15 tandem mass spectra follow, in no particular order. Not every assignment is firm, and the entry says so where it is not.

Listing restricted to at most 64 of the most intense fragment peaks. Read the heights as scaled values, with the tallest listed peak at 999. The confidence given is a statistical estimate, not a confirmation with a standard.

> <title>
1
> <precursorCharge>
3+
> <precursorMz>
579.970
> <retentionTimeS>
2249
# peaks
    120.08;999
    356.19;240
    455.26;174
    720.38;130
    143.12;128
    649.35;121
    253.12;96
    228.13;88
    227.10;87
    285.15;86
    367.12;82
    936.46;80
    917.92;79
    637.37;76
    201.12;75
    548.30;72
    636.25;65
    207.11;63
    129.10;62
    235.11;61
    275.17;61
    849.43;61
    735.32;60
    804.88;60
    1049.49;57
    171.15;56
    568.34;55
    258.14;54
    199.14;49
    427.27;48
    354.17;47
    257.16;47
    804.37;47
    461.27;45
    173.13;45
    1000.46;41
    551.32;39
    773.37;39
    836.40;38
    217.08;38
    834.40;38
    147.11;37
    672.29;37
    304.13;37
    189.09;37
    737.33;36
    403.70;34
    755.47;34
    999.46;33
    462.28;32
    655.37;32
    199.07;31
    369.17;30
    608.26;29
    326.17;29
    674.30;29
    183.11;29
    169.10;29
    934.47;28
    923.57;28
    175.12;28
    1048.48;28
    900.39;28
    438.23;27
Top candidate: (+57.02)-LGGAVLSFSEATSSVQK [moderate]
Fragment ions:
Imm-F 120.08
b4 356.19
b5 455.26
y7 720.38
a1 143.12
y6 649.35
b2 228.13
b3 285.15
y9 936.46
b7-H2O 637.37
int(LS) 201.12
y5 548.30
int(SF-CO) 207.11
y1-H2O 129.10
int(SF) 235.11
y2 275.17
y8 849.43
b6 568.34
y2-NH3 258.14
a5 427.27
a3 257.16
y4 461.27
int(LS-CO) 173.13
int(SE) 217.08
y1 147.11
int(TS) 189.09
b7 655.37
int(SE-H2O) 199.07
int(LS-H2O) 183.11

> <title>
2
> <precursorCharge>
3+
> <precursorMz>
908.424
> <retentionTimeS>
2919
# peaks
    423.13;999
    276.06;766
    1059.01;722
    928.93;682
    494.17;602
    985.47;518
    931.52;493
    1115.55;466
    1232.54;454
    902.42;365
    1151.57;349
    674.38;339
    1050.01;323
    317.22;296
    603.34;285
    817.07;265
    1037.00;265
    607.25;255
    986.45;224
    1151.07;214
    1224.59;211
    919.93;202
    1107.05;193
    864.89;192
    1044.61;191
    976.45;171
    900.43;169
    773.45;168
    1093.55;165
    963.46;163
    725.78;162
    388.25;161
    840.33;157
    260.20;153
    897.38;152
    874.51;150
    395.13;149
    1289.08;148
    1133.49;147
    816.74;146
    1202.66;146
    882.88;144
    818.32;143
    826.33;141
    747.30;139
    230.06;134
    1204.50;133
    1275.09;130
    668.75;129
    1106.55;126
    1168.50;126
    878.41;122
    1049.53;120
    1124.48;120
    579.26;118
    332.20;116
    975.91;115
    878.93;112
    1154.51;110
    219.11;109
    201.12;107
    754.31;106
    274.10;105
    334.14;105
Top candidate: C(+57.02)DFALFLGASSENAGTLGTVAGSAAGLK with a calcium ion in place of two protons (+37.947 Da) (unlocalised) [high]
Fragment ions:
b3 423.13
b2 276.06
y23(2+) 1059.01
y21(2+) 928.93
b4 494.17
y22(2+) 985.47
y11 931.52
y24(2+) 1115.55
precursor-H2O(3+) 902.42
y25(2+)+i 1151.57
y8 674.38
y23-H2O(2+) 1050.01
y3 317.22
y7 603.34
y26(3+)+i 817.07
b5 607.25
y25(2+) 1151.07
y26(2+) 1224.59
y21-H2O(2+) 919.93
y24-H2O(2+)+i 1107.05
y19(2+) 864.89
y12 1044.61
y20(2+) 900.43
y9 773.45
y4 388.25
y2 260.20
a3 395.13
y26(3+) 816.74
y14 1202.66
y24-H2O(2+) 1106.55
a5 579.26
int(FAL) 332.20
int(FA) 219.11
int(TV) 201.12
b6 754.31
int(DFA) 334.14

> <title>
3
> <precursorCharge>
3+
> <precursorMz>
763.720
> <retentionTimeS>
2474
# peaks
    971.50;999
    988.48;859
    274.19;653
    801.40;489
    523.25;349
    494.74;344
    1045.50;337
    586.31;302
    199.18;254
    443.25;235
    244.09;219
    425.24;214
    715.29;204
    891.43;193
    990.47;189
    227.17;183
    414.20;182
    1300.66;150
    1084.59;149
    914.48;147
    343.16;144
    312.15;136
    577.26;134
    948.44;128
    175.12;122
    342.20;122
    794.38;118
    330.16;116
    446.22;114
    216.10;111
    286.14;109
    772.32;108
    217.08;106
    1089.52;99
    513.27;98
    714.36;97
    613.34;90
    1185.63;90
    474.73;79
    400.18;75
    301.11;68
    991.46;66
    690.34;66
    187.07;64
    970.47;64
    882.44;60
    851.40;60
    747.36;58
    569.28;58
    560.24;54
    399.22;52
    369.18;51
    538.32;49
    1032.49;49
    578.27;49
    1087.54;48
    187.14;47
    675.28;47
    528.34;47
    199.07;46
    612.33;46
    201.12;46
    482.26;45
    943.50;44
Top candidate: (+57.02)-GEVAYIDGQVLVPPGYGQDVR [moderate]
Fragment ions:
y9 988.48
y2 274.19
y9(2+) 494.74
b2 244.09
y8 891.43
b4 414.20
b3 343.16
b5 577.26
y1 175.12
y7 794.38
y8(2+) 446.22
a2 216.10
int(IDG) 286.14
b10 1089.52
int(DGQV) 400.18
int(DGQ) 301.11
b6 690.34
y9-H2O 970.47
y6(2+) 369.18
y10 1087.54

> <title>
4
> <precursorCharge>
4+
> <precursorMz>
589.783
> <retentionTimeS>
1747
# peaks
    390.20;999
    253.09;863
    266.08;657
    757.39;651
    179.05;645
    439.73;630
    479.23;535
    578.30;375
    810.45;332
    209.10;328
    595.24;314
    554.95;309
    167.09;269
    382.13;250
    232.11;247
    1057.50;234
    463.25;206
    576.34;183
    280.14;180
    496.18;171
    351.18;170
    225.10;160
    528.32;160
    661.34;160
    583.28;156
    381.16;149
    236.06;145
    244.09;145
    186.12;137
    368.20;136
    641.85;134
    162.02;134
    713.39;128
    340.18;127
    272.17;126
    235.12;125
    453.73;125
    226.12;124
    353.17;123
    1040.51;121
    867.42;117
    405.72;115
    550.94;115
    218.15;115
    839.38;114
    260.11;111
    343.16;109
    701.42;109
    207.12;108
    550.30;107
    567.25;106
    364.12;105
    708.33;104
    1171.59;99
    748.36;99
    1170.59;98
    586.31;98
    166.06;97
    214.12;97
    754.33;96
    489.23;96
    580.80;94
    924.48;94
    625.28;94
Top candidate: AHAAQVTC(+57.02)VAASPHKDSVFLSC(+57.02) [high]
Fragment ions:
y2 266.08
y1 179.05
b5 479.23
b6 578.30
b2 209.10
b3 280.14
b4 351.18
b7-H2O 661.34
b7(2+) 340.18
b8 839.38

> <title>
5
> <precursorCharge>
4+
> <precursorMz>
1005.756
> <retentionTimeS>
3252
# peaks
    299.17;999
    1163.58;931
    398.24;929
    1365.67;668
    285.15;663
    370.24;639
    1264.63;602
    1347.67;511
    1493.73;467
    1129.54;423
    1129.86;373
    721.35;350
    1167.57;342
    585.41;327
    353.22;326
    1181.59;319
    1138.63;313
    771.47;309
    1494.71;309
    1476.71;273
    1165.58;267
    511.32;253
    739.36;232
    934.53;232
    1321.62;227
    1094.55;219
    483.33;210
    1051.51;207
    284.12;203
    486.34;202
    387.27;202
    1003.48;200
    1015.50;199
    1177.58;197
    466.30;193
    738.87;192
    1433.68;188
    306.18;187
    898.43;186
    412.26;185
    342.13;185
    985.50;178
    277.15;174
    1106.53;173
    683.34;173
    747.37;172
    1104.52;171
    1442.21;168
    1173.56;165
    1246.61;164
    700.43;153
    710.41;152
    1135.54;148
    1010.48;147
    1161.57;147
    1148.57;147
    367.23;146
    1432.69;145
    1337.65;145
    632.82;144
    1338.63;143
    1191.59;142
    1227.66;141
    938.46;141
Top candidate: unidentified

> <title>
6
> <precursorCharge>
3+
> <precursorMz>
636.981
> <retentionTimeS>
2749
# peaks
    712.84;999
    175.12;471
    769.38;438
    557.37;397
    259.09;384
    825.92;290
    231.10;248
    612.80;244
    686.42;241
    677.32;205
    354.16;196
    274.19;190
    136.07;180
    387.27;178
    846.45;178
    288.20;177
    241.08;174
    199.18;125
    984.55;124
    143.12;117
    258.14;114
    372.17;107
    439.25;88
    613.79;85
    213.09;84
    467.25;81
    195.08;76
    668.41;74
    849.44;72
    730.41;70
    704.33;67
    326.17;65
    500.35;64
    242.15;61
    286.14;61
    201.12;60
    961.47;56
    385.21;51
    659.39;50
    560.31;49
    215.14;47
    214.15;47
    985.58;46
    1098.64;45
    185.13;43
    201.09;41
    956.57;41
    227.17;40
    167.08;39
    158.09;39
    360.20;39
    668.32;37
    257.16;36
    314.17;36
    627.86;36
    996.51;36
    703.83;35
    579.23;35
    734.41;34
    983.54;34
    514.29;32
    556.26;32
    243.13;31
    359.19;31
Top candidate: EELIAELQDC(+57.02)EGLIVR with a sodium ion in place of a proton (+21.982 Da) (unlocalised) [high]
Fragment ions:
y12(2+) 712.84
y1 175.12
y13(2+) 769.38
y5 557.37
b2 259.09
y14(2+) 825.92
a2 231.10
y10(2+) 612.80
y6 686.42
y11(2+) 677.32
b3-H2O 354.16
y2 274.19
y3 387.27
y7 846.45
b2-H2O 241.08
int(LI-CO) 199.18
b3 372.17
b4-H2O 467.25
y12-NH3(2+) 704.33
y4 500.35
int(LQ) 242.15
int(EL-CO) 215.14
int(LQ-CO) 214.15
int(IA) 185.13
int(AE) 201.09
int(LI) 227.17
y1-NH3 158.09
y11-H2O(2+) 668.32
y2-NH3 257.16
int(IAE) 314.17
y12-H2O(2+) 703.83
y9(2+) 556.26
int(EL) 243.13

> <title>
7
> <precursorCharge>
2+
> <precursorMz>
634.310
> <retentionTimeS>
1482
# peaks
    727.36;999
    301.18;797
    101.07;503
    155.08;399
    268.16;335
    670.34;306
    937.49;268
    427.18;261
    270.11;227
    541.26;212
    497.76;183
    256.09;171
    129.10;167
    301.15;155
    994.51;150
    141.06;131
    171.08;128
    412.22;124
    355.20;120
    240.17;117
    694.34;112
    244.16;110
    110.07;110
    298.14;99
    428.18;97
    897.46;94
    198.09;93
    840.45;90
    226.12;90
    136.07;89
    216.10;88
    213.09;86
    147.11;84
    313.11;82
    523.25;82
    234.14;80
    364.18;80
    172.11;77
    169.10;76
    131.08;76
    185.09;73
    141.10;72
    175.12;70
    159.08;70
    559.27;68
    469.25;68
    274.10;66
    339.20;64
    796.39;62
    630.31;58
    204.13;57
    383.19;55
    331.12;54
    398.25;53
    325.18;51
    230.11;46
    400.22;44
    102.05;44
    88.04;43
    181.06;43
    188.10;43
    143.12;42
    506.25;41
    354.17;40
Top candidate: ASDPGLPAEE(+57.02)PK [very low] or ASDPGLPAE(+57.02)EPK [very low]
Same sequence; the site is what is uncertain.
Fragment ions, taking the likeliest candidate:
y6 727.36
int(PGL) 268.16
int(DPG) 270.11
b6 541.26
y9(2+) 497.76
b3-H2O 256.09
y1-H2O 129.10
y9 994.51
b2-H2O 141.06
y3-H2O 412.22
y2 244.16
int(PAE) 298.14
b5 428.18
y8 897.46
y7 840.45
y1 147.11
b6-H2O 523.25
y6(2+) 364.18
a2 131.08
b2 159.08
y4 559.27
b3 274.10
int(GLPA) 339.20
y5 630.31
int(DPGL) 383.19
Imm-E 102.05
Imm-D 88.04

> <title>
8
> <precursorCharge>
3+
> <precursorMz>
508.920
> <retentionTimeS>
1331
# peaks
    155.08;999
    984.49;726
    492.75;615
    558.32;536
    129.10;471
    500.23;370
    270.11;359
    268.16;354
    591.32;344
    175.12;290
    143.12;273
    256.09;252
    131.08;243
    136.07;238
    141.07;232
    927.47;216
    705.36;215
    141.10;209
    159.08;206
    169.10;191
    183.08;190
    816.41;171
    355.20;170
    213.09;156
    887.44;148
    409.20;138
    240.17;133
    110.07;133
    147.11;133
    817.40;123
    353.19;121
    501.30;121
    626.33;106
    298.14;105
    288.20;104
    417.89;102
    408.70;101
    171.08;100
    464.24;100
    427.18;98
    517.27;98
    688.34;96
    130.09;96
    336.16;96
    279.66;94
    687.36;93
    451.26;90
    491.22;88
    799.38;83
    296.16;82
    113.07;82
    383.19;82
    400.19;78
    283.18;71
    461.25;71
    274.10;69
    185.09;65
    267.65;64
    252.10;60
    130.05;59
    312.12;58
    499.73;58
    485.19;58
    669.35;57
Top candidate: ASDPGLPAEEPK(+57.02)EK [low] or ASDPGLPAEEPKE(+57.02)K [very low]
Same sequence; the site is what is uncertain.
Fragment ions, taking the likeliest candidate:
y8 984.49
y8(2+) 492.75
y4 558.32
y1-H2O 129.10
int(DPG) 270.11
int(PGL) 268.16
b3-H2O 256.09
a2 131.08
b2-H2O 141.07
b2 159.08
y6 816.41
y7 887.44
y1 147.11
y11(2+) 626.33
int(PAE) 298.14
y11(3+) 417.89
int(PAEE) 427.18
y1-NH3 130.09
y4(2+) 279.66
y5 687.36
y6-NH3 799.38
int(DPGL) 383.19
b3 274.10
y5-H2O 669.35

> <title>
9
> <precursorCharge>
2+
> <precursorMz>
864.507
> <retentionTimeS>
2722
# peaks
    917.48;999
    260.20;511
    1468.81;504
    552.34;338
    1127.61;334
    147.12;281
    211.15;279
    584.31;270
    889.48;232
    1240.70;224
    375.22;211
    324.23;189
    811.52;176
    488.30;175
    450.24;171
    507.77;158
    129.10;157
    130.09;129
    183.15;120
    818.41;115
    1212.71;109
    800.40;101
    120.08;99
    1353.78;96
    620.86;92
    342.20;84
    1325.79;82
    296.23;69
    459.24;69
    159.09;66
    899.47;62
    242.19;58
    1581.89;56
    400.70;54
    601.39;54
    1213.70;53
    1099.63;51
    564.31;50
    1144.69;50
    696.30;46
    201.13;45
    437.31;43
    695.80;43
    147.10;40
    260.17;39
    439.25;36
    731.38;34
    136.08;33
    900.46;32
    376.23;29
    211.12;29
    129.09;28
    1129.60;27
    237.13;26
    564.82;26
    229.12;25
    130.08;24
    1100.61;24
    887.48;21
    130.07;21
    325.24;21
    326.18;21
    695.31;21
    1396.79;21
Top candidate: RLAAD(+57.02)FSVPLIIDIK [very low] or (+57.02)-RLAADFSVPLIIDIK [very low]
Same sequence; the site is what is uncertain.
Fragment ions, taking the likeliest candidate:
b8 917.48
b13 1468.81
int(PLIID) 552.34
b10 1127.61
b5 584.31
a8 889.48
b11 1240.70
y3 375.22
int(PLI) 324.23
y7 811.52
y4 488.30
b8-H2O(2+) 450.24
b9(2+) 507.77
b7 818.41
a11 1212.71
b7-H2O 800.40
b12 1353.78
b11(2+) 620.86
int(IID) 342.20
a12 1325.79
b8(2+) 459.24
b8-H2O 899.47
b14 1581.89
b7-H2O(2+) 400.70
y5 601.39
b10(2+) 564.31
y10 1144.69
int(PLII) 437.31
b6 731.38
b8-NH3 900.46

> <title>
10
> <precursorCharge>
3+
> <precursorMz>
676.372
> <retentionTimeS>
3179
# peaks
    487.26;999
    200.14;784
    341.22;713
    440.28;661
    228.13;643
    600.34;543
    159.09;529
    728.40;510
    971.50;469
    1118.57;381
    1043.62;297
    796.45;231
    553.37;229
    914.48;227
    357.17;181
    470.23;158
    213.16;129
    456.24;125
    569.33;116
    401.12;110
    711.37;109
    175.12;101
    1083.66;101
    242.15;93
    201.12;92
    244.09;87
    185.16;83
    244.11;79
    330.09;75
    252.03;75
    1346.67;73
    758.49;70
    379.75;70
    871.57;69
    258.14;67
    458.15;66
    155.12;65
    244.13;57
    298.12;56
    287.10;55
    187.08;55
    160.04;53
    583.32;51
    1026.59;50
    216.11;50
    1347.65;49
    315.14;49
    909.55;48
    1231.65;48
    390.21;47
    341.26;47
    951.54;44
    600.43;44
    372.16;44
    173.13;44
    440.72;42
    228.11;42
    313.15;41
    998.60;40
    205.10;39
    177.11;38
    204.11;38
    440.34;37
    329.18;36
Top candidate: (+57.02)-AVIVIQDIFGWQLPNTR [moderate]
Fragment ions:
y4 487.26
a2 200.14
b3 341.22
b4 440.28
b2 228.13
y5 600.34
Imm-W 159.09
y6 728.40
y8 971.50
y9 1118.57
b7 796.45
b5 553.37
y7 914.48
int(IQD) 357.17
y4-NH3 470.23
int(VI) 213.16
int(VIQD) 456.24
y6-NH3 711.37
y1 175.12
int(IQ) 242.15
int(QD) 244.09
int(VI-CO) 185.16
int(GW) 244.11
y11 1346.67
y4(2+) 244.13
int(GW-CO) 216.11
int(WQ) 315.14
y10 1231.65
y3 390.21
int(GWQ) 372.16
int(PNT) 313.15
int(FG) 205.10

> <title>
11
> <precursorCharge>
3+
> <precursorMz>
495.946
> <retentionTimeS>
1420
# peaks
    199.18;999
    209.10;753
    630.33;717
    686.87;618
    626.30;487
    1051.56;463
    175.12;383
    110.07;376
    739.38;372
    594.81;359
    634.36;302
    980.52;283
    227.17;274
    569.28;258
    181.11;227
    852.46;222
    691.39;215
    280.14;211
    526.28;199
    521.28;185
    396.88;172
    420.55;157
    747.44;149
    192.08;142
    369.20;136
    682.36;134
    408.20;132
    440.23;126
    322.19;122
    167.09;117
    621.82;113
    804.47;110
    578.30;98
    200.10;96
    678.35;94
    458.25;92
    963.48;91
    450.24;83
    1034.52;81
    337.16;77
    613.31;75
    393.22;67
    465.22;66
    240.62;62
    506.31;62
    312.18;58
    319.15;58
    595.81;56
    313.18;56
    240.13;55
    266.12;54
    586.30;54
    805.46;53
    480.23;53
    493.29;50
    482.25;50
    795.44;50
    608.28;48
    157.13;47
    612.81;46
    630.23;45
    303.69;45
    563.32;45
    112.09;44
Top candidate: IIAHAQLLEQH(+57.02)R [low] or IIAHAQLLE(+57.02)QHR [very low]
Same sequence; the site is what is uncertain.
Fragment ions, taking the likeliest candidate:
a2 199.18
int(AH) 209.10
y10(2+) 630.33
y11(2+) 686.87
y4 626.30
y8 1051.56
y1 175.12
Imm-H 110.07
y5 739.38
y9(2+) 594.81
b6 634.36
y7 980.52
b2 227.17
int(AH-CO) 181.11
y6 852.46
int(AHA) 280.14
y8(2+) 526.28
y9(3+) 396.88
y10(3+) 420.55
b7 747.44
y2 369.20
int(AHAQ) 408.20
int(IAH) 322.19
y10-NH3(2+) 621.82
int(AQ) 200.10
y11-NH3(2+) 678.35
y11(3+) 458.25
y7-NH3 963.48
int(HAQL) 450.24
y8-NH3 1034.52
int(HAQ) 337.16
int(IAHA) 393.22
y3-NH3(2+) 240.62
b5 506.31
int(AQL) 313.18
y9-NH3(2+) 586.30
y3-NH3 480.23
y7-NH3(2+) 482.25
y4-H2O 608.28
Imm-R-NH3 112.09

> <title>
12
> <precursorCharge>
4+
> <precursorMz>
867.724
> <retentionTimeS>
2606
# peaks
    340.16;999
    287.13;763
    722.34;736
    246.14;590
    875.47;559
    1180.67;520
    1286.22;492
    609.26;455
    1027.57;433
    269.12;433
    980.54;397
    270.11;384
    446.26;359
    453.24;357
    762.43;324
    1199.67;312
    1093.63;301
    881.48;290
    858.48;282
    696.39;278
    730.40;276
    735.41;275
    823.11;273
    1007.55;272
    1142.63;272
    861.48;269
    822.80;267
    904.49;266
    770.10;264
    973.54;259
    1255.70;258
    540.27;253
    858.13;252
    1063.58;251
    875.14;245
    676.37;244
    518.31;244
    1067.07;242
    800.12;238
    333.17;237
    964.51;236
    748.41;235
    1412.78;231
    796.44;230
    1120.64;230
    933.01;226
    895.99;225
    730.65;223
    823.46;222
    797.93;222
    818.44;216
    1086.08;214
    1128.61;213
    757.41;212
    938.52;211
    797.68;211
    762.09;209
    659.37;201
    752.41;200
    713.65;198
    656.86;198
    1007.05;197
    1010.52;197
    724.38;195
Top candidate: QASPQNLGTPGLLHPQTSPLLHSLVGQHILSVQ [high]
Fragment ions:
int(PQN) 340.16
b3 287.13
b7-NH3 722.34
y2 246.14
y11 1180.67
y24(2+) 1286.22
b6-NH3 609.26
y19(2+) 1027.57
b3-H2O 269.12
y9 980.54
b3-NH3 270.11
y4 446.26
int(PQNL) 453.24
y10 1093.63
y8 881.48
y6 696.39
int(PGLLH) 518.31
b21-H2O(2+) 1067.07
y3 333.17
y13-H2O 1412.78
y12(2+) 659.37
b20-H2O(2+) 1010.52

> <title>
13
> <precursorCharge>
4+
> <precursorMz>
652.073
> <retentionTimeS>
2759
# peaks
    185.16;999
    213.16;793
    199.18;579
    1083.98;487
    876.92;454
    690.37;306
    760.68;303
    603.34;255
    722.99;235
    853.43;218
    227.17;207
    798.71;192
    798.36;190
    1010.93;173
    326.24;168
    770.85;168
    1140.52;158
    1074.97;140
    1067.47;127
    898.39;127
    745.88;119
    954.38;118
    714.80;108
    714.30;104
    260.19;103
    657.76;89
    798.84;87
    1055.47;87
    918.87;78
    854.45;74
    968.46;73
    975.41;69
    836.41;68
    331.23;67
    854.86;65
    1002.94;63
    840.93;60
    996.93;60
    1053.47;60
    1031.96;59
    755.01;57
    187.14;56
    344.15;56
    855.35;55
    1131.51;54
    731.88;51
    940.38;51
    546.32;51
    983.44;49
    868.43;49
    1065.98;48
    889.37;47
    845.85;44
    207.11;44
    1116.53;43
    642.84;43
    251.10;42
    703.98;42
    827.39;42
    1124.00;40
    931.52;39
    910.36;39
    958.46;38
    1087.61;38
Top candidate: VLILGSGGLSIGQAGEFDYSGSQAIK and a potassium ion in place of a proton (+37.956 Da), position not fixed by the fragments [high]
Fragment ions:
a2 185.16
b2 213.16
int(LI-CO) 199.18
y22(2+) 1083.98
y7 690.37
y6 603.34
y8 853.43
int(LI) 227.17
b3 326.24
y23(2+) 1140.52
y22-H2O(2+) 1074.97
y17(2+) 898.39
y2 260.19
y21(2+) 1055.47
y9 968.46
y8-NH3 836.41
y3 331.23
y20-H2O(2+) 1002.94
int(GSQA) 344.15
y23-H2O(2+) 1131.51
y5 546.32
y19(2+) 983.44
int(YS) 251.10

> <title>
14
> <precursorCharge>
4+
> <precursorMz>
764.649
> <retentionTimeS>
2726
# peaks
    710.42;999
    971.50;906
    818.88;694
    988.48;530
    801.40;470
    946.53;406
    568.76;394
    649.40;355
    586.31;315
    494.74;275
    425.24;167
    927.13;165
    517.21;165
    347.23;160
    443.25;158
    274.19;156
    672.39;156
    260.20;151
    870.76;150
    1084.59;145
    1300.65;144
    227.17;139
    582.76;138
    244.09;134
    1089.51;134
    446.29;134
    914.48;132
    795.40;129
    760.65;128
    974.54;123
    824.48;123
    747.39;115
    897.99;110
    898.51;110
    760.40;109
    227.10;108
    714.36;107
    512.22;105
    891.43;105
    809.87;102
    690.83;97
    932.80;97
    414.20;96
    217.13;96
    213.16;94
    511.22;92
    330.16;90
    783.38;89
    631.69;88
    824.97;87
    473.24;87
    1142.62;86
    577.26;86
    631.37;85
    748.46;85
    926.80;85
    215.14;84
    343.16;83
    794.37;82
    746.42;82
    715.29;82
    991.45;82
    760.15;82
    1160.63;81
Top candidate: LVQNGTEPSSLPFLDPNARPLVPEVSIK and a calcium ion in place of two protons (+37.947 Da), position not fixed by the fragments [low]
Fragment ions:
y13(2+) 710.42
y17(2+) 946.53
int(VPEV) 425.24
y3 347.23
y6 672.39
y2 260.20
y4 446.29
precursor-H2O(4+)+2i 760.65
y15(2+) 824.48
precursor-H2O(4+)+i 760.40
b2 213.16
int(PFLD) 473.24
y4-NH3(2+) 215.14
precursor-H2O(4+) 760.15

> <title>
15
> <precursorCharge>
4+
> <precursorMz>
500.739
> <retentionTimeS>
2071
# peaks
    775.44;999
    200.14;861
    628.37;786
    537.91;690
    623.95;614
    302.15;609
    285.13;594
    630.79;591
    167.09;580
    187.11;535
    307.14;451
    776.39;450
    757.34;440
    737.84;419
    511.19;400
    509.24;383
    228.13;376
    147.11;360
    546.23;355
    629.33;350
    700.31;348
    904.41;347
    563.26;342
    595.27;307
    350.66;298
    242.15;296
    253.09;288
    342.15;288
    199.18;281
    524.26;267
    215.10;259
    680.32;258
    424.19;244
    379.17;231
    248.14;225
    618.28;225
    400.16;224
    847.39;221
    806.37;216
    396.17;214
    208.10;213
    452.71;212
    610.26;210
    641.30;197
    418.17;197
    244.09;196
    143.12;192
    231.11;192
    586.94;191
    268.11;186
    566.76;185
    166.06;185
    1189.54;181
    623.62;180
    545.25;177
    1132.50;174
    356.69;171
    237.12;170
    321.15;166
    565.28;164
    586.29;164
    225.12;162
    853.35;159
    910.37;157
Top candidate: LQFHDVAGDIFH(+57.02)QQC(+57.02)K [moderate]
Fragment ions:
y13(3+) 537.91
y10(2+) 630.79
y2 307.14
y5 757.34
y12(2+) 737.84
y7(2+) 509.24
int(VAG) 228.13
y1 147.11
y4-NH3 546.23
y6 904.41
y4 563.26
y9(2+) 595.27
b2 242.15
y11(2+) 680.32
y5(2+) 379.17
int(FHD) 400.16
y13(2+) 806.37
y6(2+) 452.71
b5 641.30
y3-NH3 418.17
int(AGD) 244.09
y14(3+) 586.94
y8(2+) 566.76
y9 1189.54
y4-H2O 545.25
y8 1132.50
b5(2+) 321.15
b14(3+) 565.28
b2-NH3 225.12

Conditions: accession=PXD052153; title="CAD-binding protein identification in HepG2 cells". Source organism: Homo sapiens. The study asks how CAD (trifunctional carbamoyl-phosphate synthase, aspartate transcarbamoylase, dihydroorotase) promotes cancer cell proliferation. FLAG-tagged CAD was affinity-purified from stably expressing HepG2 cells, and co-purifying proteins were identified by tandem mass spectrometry. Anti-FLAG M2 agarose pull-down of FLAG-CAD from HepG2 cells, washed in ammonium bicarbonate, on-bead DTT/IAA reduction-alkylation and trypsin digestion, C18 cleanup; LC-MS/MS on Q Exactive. Sample details: strain: HepG2; material: cell lysate; genotype: stable expression of FLAG-tagged CAD; treatment: pull-down with bait FLAG-CAD; extract: anti-FLAG M2 affinity purification, on-bead tryptic digest. Digestion protease: trypsin. Acquisition details: instrument Q Exactive, fragmentation HCD.